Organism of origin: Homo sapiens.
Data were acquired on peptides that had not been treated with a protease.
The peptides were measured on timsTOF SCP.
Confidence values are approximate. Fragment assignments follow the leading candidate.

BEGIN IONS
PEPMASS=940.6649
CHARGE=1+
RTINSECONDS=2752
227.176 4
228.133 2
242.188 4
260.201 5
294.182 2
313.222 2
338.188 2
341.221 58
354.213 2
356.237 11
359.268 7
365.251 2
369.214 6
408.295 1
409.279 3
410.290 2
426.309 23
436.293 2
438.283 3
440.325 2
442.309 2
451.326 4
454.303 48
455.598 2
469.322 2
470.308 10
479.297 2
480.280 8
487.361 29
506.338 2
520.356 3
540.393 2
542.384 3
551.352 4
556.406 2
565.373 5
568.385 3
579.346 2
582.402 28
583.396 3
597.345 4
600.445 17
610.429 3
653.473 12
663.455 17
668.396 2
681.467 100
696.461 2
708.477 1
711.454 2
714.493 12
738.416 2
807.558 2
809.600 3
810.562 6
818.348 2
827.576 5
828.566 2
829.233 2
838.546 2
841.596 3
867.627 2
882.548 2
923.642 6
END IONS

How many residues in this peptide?
8 residues.

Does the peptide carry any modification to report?
No modification to report.

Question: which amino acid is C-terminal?
L/I (leucine or isoleucine).

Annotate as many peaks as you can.
m/z 227.18: b2
m/z 228.13: internal LN
m/z 242.19: y2-H2O
m/z 260.20: y2
m/z 313.22: a3
m/z 341.22: b3
m/z 356.24: internal NIK
m/z 359.27: y3
m/z 426.31: a4
m/z 436.29: b4-H2O
m/z 454.30: b4
m/z 469.32: internal LNIK
m/z 487.36: y4
m/z 565.37: b5-NH3
m/z 582.40: b5
m/z 583.40: b5 M+1
m/z 600.45: y5
m/z 653.47: a6
m/z 663.46: b6-H2O
m/z 681.47: b6
m/z 714.49: y6
m/z 810.56: y7-NH3
m/z 827.58: y7
m/z 828.57: y7 M+1
m/z 923.64: p-NH3

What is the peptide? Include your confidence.
LLNIKVKL
Estimated probability: 90%

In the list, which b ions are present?
b2, b3, b4, b5 and b6.

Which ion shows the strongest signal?
You are looking at b6 at m/z 681.467, which corresponds to the first 6 residues (LLNIKV), charge 1+.

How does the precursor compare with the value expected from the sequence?
m/z (calc) = 940.6554; error = +10.1 ppm.